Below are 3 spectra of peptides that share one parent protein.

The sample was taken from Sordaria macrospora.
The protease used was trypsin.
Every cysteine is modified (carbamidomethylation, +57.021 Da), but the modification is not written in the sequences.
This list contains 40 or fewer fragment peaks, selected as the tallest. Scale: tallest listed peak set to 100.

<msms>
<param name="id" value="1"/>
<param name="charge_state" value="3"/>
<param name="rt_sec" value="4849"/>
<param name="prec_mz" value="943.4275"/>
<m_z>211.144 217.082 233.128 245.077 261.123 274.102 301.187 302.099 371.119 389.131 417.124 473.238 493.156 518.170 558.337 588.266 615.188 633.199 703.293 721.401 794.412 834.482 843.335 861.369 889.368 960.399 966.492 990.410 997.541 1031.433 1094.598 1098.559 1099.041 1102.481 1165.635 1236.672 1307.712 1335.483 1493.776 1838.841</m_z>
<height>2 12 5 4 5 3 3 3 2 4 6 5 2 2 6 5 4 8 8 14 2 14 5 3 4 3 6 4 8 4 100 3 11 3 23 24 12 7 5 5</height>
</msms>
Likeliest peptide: SEGDEDPLFDDDWAAAPYLYTRPGK
Posterior probability: 99%
What each peak is: 211.14 [internal PL]; 217.08 [b2]; 233.13 [internal PY-CO]; 245.08 [internal DE]; 261.12 [internal PY]; 274.10 [b3]; 301.19 [y3]; 302.10 [internal EGD]; 371.12 [b4-H2O]; 389.13 [b4]; 417.12 [internal GDED]; 473.24 [internal DPLF]; 493.16 [internal FDDD]; 518.17 [b5]; 558.34 [y5]; 588.27 [internal PLFDD]; 615.19 [b6-H2O]; 633.20 [b6]; 703.29 [internal PLFDDD]; 721.40 [y6]; 834.48 [y7]; 843.34 [b8]; 990.41 [b9]; 997.54 [y8]; 1094.60 [y9]; 1165.64 [y10]; 1236.67 [y11]; 1307.71 [y12]; 1335.48 [b12]; 1493.78 [y13]

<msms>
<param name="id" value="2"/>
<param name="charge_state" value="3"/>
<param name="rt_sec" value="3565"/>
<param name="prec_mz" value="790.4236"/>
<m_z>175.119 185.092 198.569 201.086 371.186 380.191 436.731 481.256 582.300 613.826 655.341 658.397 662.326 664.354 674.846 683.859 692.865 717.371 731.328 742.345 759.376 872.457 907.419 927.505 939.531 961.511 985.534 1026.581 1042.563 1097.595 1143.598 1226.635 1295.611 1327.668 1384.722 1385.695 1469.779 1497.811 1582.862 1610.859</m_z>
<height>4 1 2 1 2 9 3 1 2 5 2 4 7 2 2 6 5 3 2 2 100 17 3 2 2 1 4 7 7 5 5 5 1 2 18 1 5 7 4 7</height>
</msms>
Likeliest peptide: SPTQFRPLVAETGILPGTNGSAR
Posterior probability: 99%
What each peak is: 175.12 [y1]; 185.09 [b2]; 201.09 [internal AE]; 371.19 [y8-H2O++]; 380.19 [y8++]; 436.73 [y9++]; 613.83 [b11++]; 655.34 [b12-H2O++]; 662.33 [y7]; 664.35 [b12++]; 683.86 [b13-H2O++]; 692.87 [b13++]; 717.37 [b6]; 742.35 [y8-NH3]; 759.38 [y8]; 872.46 [y9]; 927.51 [b8]; 985.53 [y10]; 1026.58 [b9]; 1042.56 [y11]; 1097.60 [b10]; 1143.60 [y12]; 1226.64 [b11]; 1384.72 [b13]; 1497.81 [b14]

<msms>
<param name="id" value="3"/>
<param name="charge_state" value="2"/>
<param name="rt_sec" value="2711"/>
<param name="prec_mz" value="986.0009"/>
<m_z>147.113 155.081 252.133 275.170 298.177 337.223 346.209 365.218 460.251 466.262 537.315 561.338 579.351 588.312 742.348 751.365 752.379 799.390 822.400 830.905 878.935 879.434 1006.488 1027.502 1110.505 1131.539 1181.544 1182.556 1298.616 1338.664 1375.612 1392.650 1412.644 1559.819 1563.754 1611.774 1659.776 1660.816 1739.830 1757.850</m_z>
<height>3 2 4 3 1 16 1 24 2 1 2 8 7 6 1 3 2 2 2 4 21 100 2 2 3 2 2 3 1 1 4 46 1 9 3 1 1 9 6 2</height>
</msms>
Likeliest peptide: LTPPGIPNASNSAYGANAGAK
Posterior probability: 99%
What each peak is: 147.11 [y1]; 252.13 [internal PPG]; 275.17 [y3]; 346.21 [y4]; 365.22 [internal PPGI]; 460.25 [y5]; 466.26 [b5]; 561.34 [b6-H2O]; 579.35 [b6]; 588.31 [y7]; 751.37 [y8]; 822.40 [y9]; 878.94 [y19++]; 1110.51 [y12]; 1181.54 [y13]; 1375.61 [y15-NH3]; 1392.65 [y15]; 1659.78 [y18]; 1739.83 [y19-NH3]

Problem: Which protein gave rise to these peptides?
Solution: Ribosomal RNA-processing protein 42 (SMACR_02489, A0A8S8ZGL0).

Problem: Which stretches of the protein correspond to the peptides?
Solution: SPTQFRPLVAETGILPGTNGSAR (33-55), SEGDEDPLFDDDWAAAPYLYTRPGK (192-216), LTPPGIPNASNSAYGANAGAK (304-324).

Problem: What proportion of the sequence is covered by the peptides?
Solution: 18% (69 of 387 residues).